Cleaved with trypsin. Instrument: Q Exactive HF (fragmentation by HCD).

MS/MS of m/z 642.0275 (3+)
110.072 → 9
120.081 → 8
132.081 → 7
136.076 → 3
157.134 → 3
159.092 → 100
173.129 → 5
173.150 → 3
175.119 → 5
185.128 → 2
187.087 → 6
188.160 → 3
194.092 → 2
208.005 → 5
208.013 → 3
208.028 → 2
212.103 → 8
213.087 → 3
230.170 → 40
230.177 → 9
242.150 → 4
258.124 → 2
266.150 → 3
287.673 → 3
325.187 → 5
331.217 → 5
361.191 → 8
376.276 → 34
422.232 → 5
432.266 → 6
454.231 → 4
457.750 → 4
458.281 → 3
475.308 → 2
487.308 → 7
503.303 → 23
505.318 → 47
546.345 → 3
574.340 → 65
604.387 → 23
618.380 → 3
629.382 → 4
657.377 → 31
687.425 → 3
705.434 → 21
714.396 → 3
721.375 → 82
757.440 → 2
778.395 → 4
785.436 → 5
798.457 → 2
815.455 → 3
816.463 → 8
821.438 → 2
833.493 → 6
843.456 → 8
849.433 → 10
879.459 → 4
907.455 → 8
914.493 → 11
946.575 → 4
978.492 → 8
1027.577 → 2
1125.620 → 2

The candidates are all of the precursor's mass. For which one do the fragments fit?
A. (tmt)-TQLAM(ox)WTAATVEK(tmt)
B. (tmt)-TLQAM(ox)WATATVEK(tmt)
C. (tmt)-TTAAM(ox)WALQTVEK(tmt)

C, that is, (tmt)-TTAAM(ox)WALQTVEK(tmt).

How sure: very high
Ion assignments: 157.134 internal AL-CO, 159.092 Imm-W, 185.128 internal AL, 230.170 whole tag, 242.150 internal LQ, 258.124 internal WA, 331.217 b1, 376.276 y1, 432.266 b2, 475.308 a3, 487.308 y2-H2O, 503.303 b3, 505.318 y2, 546.345 a4, 574.340 b4, 604.387 y3, 657.377 b5-CH4SO, 687.425 y4-H2O, 705.434 y4, 721.375 b5, 816.463 y5-NH3, 833.493 y5, 843.456 b6-CH4SO, 879.459 a6, 907.455 b6, 914.493 b7-CH4SO, 946.575 y6, 978.492 b7, 1027.577 b8-CH4SO